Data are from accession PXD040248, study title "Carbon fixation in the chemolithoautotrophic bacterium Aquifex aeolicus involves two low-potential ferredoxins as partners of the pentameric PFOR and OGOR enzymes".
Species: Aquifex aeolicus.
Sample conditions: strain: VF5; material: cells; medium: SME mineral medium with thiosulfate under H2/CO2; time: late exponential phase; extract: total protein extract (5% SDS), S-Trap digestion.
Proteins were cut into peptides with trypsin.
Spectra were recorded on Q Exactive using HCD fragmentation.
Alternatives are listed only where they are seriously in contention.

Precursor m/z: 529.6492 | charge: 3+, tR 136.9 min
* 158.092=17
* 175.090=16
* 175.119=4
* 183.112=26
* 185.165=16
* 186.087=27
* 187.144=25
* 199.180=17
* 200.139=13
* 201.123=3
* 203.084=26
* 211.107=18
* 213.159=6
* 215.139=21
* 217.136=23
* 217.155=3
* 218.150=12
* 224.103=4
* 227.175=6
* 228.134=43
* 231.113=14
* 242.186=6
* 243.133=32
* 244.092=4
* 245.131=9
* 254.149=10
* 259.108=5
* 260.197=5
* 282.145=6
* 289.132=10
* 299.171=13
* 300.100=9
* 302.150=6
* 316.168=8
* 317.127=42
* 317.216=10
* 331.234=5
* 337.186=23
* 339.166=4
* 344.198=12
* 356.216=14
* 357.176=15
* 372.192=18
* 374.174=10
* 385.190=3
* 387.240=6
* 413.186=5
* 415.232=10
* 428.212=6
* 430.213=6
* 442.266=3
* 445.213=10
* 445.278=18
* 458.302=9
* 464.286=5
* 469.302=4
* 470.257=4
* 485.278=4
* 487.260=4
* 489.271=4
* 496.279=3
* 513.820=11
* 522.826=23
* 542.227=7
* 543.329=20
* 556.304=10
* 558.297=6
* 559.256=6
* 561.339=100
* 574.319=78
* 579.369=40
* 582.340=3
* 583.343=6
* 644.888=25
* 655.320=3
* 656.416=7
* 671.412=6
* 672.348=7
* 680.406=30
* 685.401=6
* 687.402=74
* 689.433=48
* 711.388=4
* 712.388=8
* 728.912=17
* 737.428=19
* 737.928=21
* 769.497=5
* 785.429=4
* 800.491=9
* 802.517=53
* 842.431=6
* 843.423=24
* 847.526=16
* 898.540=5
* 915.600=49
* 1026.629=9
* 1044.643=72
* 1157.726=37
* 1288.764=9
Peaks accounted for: 260.197 y2, 317.216 y3, 464.286 y4, 561.339 y5, 689.433 y6, 802.517 y7, 915.600 y8, 458.302 y8^2, 1044.643 y9, 522.826 y9^2, 1157.726 y10, 579.369 y10^2, 1288.764 y11, 644.888 y11^2, 680.406 y12^2, 737.428 y13^2, 228.134 b2, 299.171 b3, 430.213 b4, 785.429 b7, 242.186 y2-18, 1026.629 y9-18, 513.820 y9-18^2, 728.912 y13-17^2, 211.107 b2-17, 282.145 b3-17, 413.186 b4-17, 200.139 a2, 158.092 NA-28 internal, 175.090 AM-28 internal, 186.087 NA internal, 199.180 LL-28 internal, 203.084 AM internal, 215.139 IE-28 internal, 217.136 MI-28 internal, 227.175 LL internal, 243.133 IE internal, 245.131 MI internal, 302.150 PFG internal, 316.168 AMI internal, 317.127 NAM internal, 356.216 IEL internal, 374.174 MIE internal, 415.232 PFGI internal, 445.213 AMIE internal, 469.302 IELL internal, 487.260 MIEL internal, 737.928 y13^2+i
Hits:
- INAMIELLKPFGIK (0.99)
Calculated mass: 1585.9266 Da; Intensity explained: 63%; Bond coverage: 12 of 13; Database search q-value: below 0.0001; Species: Aquifex aeolicus; Precursor neutral mass: 1585.926 Da; Order taken from the database: I13-K14